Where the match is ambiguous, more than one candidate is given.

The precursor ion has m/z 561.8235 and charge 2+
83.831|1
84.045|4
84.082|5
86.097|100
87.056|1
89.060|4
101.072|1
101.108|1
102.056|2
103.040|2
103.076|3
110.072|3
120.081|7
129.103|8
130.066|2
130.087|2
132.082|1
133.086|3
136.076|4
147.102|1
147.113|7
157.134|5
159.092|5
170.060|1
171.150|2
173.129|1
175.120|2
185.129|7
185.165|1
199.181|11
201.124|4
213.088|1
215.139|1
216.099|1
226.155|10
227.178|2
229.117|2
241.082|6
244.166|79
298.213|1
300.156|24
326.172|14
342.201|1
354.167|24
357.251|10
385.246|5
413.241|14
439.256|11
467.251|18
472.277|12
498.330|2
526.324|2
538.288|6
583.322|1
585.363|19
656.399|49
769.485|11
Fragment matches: 86.097 (imm L/I); 244.166 (y2); 656.399 (y6); 300.156 (internal AID); 354.167 (b3); 585.363 (y5); 467.251 (b4); 326.172 (a3); 413.241 (internal IAID); 472.277 (y4); 439.256 (a4); 769.485 (y7); 199.181 (internal II-CO); 226.155 (y2-H2O); 357.251 (y3); 129.103 (y1-H2O); 185.129 (internal IA); 147.113 (y1); 538.288 (b5); 241.082 (b2); 385.246 (y7++); 157.134 (internal IA-CO); 84.082 (imm K-NH3); 84.045 (a1); 201.124 (internal ID-CO); 130.087 (y1-NH3); 229.117 (internal ID); 227.178 (internal II); 102.056 (imm E); 213.088 (a2); 101.072 (imm Q); 342.201 (internal IDI); 101.108 (imm K); 298.213 (internal IIA)
Leading candidate: [Gln->pyro-Glu]-QEIIAIDIPK
Est. probability: 99%
Calculated mass: 1121.6332 Da; Matched intensity: 90%; Bonds covered: 8 of 9; Protein match: Amine oxidase (SMACR_00731, A0A8S9A3S4); Organism: Sordaria macrospora; Precursor neutral mass: 1121.632 Da; Residues the ladder does not order: Q1-E2

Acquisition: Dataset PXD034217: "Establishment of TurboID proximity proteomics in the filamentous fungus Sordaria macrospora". Source organism: Sordaria macrospora. The sample: material: mycelium; medium: Sordaria Westergaard's medium with 50 nM biotin and 40 mg/L arginine; time: 4 days growth; treatment: biotin boost 10 µM, 30 min; extract: biotin affinity purification (Strep-Tactin). The peptides result from digestion with trypsin. Acquired on Q Exactive HF. Multiply charged fragments may be listed at their singly charged m/z, since the data were charge-deconvoluted.